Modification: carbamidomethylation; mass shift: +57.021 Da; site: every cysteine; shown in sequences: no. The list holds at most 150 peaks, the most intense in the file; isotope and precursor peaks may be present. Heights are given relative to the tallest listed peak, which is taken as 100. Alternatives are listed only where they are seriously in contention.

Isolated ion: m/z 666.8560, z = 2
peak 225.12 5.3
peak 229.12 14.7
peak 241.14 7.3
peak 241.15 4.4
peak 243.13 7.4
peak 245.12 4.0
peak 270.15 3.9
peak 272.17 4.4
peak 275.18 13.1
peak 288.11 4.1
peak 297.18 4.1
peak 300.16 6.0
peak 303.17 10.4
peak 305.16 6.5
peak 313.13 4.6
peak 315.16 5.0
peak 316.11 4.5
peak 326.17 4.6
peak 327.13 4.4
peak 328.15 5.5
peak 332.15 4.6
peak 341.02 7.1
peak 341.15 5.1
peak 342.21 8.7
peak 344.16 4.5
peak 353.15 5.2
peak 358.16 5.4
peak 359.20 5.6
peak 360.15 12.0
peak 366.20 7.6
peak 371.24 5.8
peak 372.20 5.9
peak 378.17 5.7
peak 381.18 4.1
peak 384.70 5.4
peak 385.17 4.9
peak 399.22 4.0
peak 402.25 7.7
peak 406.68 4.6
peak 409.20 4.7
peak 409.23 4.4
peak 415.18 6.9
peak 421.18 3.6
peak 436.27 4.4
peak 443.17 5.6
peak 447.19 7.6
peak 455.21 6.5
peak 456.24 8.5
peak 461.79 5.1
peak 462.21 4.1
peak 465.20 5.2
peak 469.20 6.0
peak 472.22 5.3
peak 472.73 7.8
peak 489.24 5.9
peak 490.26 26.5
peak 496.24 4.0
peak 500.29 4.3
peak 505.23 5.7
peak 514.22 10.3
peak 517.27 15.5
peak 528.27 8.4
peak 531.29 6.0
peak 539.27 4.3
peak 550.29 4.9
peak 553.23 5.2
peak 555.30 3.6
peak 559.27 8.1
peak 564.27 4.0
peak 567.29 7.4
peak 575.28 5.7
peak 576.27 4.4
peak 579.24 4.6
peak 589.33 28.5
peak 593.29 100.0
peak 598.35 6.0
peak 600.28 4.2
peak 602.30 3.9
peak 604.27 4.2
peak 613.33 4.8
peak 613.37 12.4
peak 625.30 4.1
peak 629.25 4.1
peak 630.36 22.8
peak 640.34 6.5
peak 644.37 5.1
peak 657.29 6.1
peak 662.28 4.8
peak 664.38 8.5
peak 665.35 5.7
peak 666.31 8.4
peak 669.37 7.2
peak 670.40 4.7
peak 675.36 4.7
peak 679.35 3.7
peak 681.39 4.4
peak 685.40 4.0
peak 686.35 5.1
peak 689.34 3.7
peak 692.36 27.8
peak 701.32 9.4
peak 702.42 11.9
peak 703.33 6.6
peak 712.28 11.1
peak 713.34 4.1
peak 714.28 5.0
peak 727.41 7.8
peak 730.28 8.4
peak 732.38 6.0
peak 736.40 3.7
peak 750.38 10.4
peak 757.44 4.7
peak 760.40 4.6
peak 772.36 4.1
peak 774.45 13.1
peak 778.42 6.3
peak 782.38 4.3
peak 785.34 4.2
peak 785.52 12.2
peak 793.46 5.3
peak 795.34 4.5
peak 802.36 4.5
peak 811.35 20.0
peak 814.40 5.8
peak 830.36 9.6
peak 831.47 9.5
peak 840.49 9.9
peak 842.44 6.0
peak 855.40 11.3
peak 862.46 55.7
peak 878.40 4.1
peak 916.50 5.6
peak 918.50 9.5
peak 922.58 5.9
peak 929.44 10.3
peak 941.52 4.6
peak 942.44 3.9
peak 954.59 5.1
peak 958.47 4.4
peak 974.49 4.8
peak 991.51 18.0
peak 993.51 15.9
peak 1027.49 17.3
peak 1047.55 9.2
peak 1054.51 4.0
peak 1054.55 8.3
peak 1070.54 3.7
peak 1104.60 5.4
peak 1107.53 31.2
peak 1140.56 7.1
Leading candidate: LDLEGIVPFDSK, very high
Modifications: none
Formula: C61H97N13O20
Theoretical neutral mass: 1331.6973 Da
Precursor error: +0.1 ppm
Cleavages seen: 7 of 11
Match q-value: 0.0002
Observed mass: 1331.697 Da
Residues the ladder does not order: L1-D2, F9-K12
Identified fragments: [(229.12, "b2"), (300.16, "LEG internal"), (332.15, "y3-NH3"), (342.21, "b3"), (358.16, "DLE internal"), (360.15, "PFD internal"), (399.22, "EGIV internal"), (415.18, "DLEG internal"), (447.19, "PFDS internal"), (496.24, "y4"), (528.27, "b5"), (575.28, "y5-H2O"), (576.27, "y5-NH3"), (593.29, "y5"), (692.36, "y6"), (862.46, "y8"), (974.49, "y9-NH3"), (991.51, "y9"), (1104.60, "y10")]

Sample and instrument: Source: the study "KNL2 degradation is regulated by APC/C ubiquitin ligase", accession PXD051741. The material is from Arabidopsis thaliana. Proteolysis was carried out with trypsin. Tandem mass spectra were obtained on maXis.